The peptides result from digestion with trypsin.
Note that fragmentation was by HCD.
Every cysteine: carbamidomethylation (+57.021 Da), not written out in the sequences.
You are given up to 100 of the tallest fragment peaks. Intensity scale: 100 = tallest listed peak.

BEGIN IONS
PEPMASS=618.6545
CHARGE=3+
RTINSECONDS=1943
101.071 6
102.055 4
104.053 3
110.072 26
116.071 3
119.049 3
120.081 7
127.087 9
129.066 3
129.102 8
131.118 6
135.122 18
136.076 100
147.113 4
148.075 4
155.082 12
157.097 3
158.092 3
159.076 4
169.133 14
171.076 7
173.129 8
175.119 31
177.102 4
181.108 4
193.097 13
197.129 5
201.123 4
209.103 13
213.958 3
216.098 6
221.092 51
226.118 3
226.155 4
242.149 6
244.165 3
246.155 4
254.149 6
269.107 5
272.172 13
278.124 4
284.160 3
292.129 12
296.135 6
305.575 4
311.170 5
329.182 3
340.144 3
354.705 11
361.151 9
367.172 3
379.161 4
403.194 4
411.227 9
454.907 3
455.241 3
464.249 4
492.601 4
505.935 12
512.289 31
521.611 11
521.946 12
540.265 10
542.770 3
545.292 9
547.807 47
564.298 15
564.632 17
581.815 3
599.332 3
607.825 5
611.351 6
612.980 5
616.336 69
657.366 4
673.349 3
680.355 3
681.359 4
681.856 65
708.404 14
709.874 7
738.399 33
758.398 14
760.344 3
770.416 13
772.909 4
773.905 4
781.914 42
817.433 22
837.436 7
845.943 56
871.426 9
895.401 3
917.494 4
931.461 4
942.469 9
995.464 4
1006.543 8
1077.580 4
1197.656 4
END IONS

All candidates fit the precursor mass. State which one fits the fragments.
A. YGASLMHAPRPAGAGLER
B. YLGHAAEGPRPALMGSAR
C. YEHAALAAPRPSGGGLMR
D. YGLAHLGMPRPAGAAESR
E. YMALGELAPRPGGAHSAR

A.

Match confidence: near certain, 99%
Ion assignments: [(101.071, "int GA-28"), (102.055, "imm. E"), (104.053, "imm. M"), (110.072, "imm. H"), (129.066, "int GA"), (136.076, "imm. Y"), (158.092, "y(1)-17"), (159.076, "int AS"), (173.129, "int SL-28"), (175.119, "y(1)"), (181.108, "int HA-28"), (193.097, "a(2)"), (201.123, "int SL"), (209.103, "int HA"), (216.098, "int GAS"), (221.092, "b(2)"), (226.118, "int PAG"), (242.149, "int AGL"), (269.107, "int MH"), (292.129, "b(3)"), (329.182, "int GASL"), (340.144, "int MHA"), (361.151, "b(4)-18"), (379.161, "b(4)"), (512.289, "y(10)(2+)"), (521.611, "y(15)(3+)"), (521.946, "y(15)(3+) isotope"), (542.770, "b(10)(2+)"), (545.292, "y(16)(3+)"), (547.807, "y(11)(2+)"), (564.298, "y(17)(3+)"), (564.632, "y(17)(3+) isotope"), (607.825, "y(12)-17(2+)"), (612.980, "p-17(3+)"), (616.336, "y(12)(2+)"), (673.349, "y(13)-17(2+)"), (681.856, "y(13)(2+)"), (738.399, "y(14)(2+)"), (760.344, "b(7)"), (770.416, "y(8)"), (772.909, "y(15)-18(2+)"), (781.914, "y(15)(2+)"), (817.433, "y(16)(2+)"), (837.436, "y(17)-17(2+)"), (845.943, "y(17)(2+)"), (1006.543, "y(10)-17"), (1077.580, "y(11)-17")]